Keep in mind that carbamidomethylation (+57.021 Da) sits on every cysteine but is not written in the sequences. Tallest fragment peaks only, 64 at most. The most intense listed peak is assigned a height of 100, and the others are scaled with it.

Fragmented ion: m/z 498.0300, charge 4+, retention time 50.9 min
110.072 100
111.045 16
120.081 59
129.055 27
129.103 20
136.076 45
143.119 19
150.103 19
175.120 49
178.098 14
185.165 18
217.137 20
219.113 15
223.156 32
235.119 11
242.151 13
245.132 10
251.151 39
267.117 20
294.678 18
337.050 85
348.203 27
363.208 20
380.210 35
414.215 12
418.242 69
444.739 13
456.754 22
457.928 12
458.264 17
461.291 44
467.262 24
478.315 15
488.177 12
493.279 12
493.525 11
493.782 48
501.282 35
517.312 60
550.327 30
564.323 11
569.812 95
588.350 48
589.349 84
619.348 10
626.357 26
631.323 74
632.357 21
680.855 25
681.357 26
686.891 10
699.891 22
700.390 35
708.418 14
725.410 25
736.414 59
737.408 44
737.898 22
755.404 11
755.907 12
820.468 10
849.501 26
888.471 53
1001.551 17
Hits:
1. (+42.01)-HGILQFLHIYHAVKDR	high
Elemental formula: C93H141N27O22 | Calculated mass: 1988.0744 Da | Share of listed intensity explained: 50% | Source protein: Glutamate--cysteine ligase catalytic subunit (GCLC, P48506)
What each peak is: 175.12 = y1, 418.24 = y3, 517.31 = y4, 588.35 = y5, 294.68 = y5^2+, 725.41 = y6, 363.21 = y6^2+, 888.47 = y7, 444.74 = y7^2+, 1001.55 = y8, 501.28 = y8^2+, 569.81 = y9^2+, 380.21 = y9^3+, 626.36 = y10^2+, 699.89 = y11^2+, 820.47 = y13^2+, 755.40 = y12-17^2+, 493.53 = p-18^4+, 223.16 = internal LH-28, 242.15 = internal LQ, 251.15 = internal LH, 414.22 = internal HIY, 110.07 = immonium H, 120.08 = immonium F, 136.08 = immonium Y, 700.39 = y11^2+ 13C, 755.91 = y12-17^2+ 13C

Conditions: The biological material was derived from Homo sapiens. Proteins were subjected to digestion with trypsin. Fragmented using HCD.